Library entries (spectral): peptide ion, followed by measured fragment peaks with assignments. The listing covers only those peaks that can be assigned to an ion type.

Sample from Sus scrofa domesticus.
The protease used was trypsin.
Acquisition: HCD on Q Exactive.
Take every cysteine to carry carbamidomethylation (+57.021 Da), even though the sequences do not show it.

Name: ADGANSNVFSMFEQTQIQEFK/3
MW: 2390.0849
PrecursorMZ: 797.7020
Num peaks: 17
187.070 30 b(2)
244.091 55 b(3)
294.179 88 y(2)
423.218 44 y(3)
533.267 41 y(4)-H2O
534.253 75 y(4)-NH3
551.279 88 y(4)
664.362 83 y(5)
712.284 44 b(8)-NH3
729.313 39 b(8)
775.397 32 y(6)-NH3
792.422 48 y(6)
893.467 100 y(7)
945.395 29 b(10)-H2O
1004.492 47 y(8)-NH3
1021.518 47 y(8)
1150.564 37 y(9)
Chance of being right: 99%

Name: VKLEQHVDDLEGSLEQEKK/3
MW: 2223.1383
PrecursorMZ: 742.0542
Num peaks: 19
228.170 33 b(2)
275.206 41 y(2)
300.156 20 internal LEG
404.249 16 y(3)
508.248 21 internal LEQH
532.311 19 y(4)
532.769 55 b(9)++
661.351 33 y(5)
735.411 26 b(6)
774.434 24 y(6)
861.466 23 y(7)
869.415 17 y(15)-NH3++
918.484 100 y(8)
998.988 31 y(17)++
1029.521 15 y(9)-H2O
1047.526 55 y(9)
1064.533 25 b(9)
1160.606 18 y(10)
1390.664 38 y(12)
Chance of being right: 99%

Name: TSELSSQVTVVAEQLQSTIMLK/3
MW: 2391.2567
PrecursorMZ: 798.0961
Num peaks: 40
171.075 44 b(2)-H2O
171.112 24 internal VA
173.091 22 internal AE-CO
183.111 17 internal LS-H2O
189.086 50 b(2)
197.127 19 internal TI-H2O
201.086 54 internal AE
201.122 35 internal LS
215.138 18 internal TI
216.096 26 internal SQ
240.096 36 internal EQ-H2O
242.148 32 internal QL
258.107 30 internal EQ
260.195 62 y(2)
284.159 26 internal STI-H2O
300.117 77 b(3)-H2O
300.153 18 internal VAE
302.170 19 internal STI
318.127 66 b(3)
329.144 44 internal AEQ
391.235 90 y(3)
413.200 31 b(4)-H2O
431.211 35 b(4)
504.318 40 y(4)
518.241 18 b(5)
605.365 34 y(5)
692.397 100 y(6)
733.331 31 b(7)
802.450 17 y(7)-H2O
803.431 53 y(7)-NH3
814.387 25 b(8)-H2O
820.455 92 y(7)
832.397 38 b(8)
915.434 63 b(9)-H2O
1014.505 38 b(10)-H2O
1032.514 21 b(10)
1061.596 38 y(9)
1190.637 43 y(10)
1261.675 58 y(11)
1360.744 28 y(12)
Chance of being right: 99%

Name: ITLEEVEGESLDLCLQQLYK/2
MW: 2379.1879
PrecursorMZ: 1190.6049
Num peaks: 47
187.144 51 a(2)
197.128 64 b(2)-H2O
201.122 24 internal SL
215.138 100 b(2)
229.118 30 internal EV
241.081 16 internal EE-H2O
242.149 20 internal LQ
243.133 82 internal LE
257.123 15 internal QQ
259.091 62 internal EE
274.122 22 internal LC
310.175 57 y(2)
310.212 71 b(3)-H2O
326.170 35 internal TLE-H2O
340.149 29 internal EEV-H2O
344.180 52 internal TLE
358.160 42 internal EEV
370.209 21 internal LQQ
372.175 74 internal LEE
389.148 18 internal DLC
402.179 18 internal CLQ
423.260 30 y(3)
439.252 21 b(4)-H2O
457.265 34 b(4)
471.245 20 internal LEEV
473.222 80 internal TLEE
533.311 21 y(4)-H2O
534.296 31 y(4)-NH3
551.318 51 y(4)
568.298 22 b(5)-H2O
586.308 37 b(5)
662.353 23 y(5)-NH3
667.362 17 b(6)-H2O
679.375 48 y(5)
685.378 20 b(6)
792.462 46 y(6)
871.432 17 b(8)
952.488 63 y(7)
1065.576 51 y(8)
1180.601 53 y(9)
1293.675 23 y(10)
1380.714 53 y(11)
1381.719 59 y(11) M+1
1566.773 58 y(13)
1567.783 79 y(13) M+1
1695.824 38 y(14)
1696.826 56 y(14) M+1
Chance of being right: 99%